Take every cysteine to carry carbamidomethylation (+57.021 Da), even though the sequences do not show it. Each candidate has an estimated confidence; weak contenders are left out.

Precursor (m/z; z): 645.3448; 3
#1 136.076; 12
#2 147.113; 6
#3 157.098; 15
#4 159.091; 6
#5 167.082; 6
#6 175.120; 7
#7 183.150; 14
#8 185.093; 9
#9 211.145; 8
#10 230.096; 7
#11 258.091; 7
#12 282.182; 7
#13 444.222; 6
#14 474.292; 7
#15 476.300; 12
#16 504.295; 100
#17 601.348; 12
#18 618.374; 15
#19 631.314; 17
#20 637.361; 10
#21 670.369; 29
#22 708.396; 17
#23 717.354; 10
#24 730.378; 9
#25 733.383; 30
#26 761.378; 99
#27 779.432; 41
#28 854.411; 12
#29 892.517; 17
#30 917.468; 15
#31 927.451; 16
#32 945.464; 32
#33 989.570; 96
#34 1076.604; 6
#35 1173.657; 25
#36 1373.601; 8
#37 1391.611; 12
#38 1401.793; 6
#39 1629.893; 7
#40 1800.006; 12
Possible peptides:
* RFSLPCPSPLAAYDVLK | secure, 99%
Modifications: only the fixed ones | Formula: C89H140N22O24S | Calculated mass: 1933.0132 Da | Error: -0.3 ppm | Precursor neutral mass: 1933.013 Da
Assigned peaks:
147.113: y_1
474.292: y_4
637.361: y_5
708.396: y_6
779.432: y_7
892.517: y_8
989.570: y_9
1076.604: y_10
1173.657: y_11
504.295: b_4
601.348: b_5
761.378: b_6
945.464: b_8
927.451: b_8-H2O
476.300: a_4
733.383: a_6
917.468: a_8
157.098: internal-PS-CO
167.082: internal-PS-H2O
183.150: internal-LP-CO
185.093: internal-PS
211.145: internal-LP
230.096: internal-PC-CO
258.091: internal-PC
282.182: internal-PLA
631.314: internal-PLAAYD
136.076: immonium Y

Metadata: Organism(s): Enterobacter cloacae. Sample conditions: strain: ATCC 23355; material: cell lysate; extract: streptavidin enrichment of click-labelled proteins. Digestion enzyme: trypsin. Instrument of acquisition: Q Exactive Plus. Fragment peaks have been charge-reduced to 1+ wherever their charge could be determined.